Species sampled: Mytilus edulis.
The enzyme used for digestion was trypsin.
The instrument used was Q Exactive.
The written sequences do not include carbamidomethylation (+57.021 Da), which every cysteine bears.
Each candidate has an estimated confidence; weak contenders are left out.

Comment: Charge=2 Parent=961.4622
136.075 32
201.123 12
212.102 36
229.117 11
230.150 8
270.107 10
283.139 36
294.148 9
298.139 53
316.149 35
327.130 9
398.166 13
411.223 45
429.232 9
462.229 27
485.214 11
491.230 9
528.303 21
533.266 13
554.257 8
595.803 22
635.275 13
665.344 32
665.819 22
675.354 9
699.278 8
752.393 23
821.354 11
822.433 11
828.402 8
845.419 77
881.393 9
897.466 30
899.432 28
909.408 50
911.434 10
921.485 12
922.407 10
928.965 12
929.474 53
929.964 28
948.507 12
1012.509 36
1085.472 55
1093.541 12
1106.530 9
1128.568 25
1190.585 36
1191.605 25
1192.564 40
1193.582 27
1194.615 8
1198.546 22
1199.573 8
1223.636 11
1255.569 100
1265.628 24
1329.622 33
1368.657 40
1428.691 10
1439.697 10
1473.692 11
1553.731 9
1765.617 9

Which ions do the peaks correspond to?
462.229 -> y4, 533.266 -> y5, 821.354 -> y7, 922.407 -> y8, 1085.472 -> y9, 1198.546 -> y10, 1255.569 -> y11, 1368.657 -> y12, 1439.697 -> y13, 1553.731 -> y14, 554.257 -> b6, 283.139 -> internal PNA, 327.130 -> internal DPN, 398.166 -> internal DPNA, 136.075 -> Y immonium

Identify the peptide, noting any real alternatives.
GVDPNALGLYTCQASNNK [high]

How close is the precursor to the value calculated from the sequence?
We calculate m/z 961.4573, so the error is +5.1 ppm.

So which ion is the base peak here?
The ion at m/z 1255.569 is y11, corresponding to the last 11 residues (GLYTCQASNNK), charge 1+.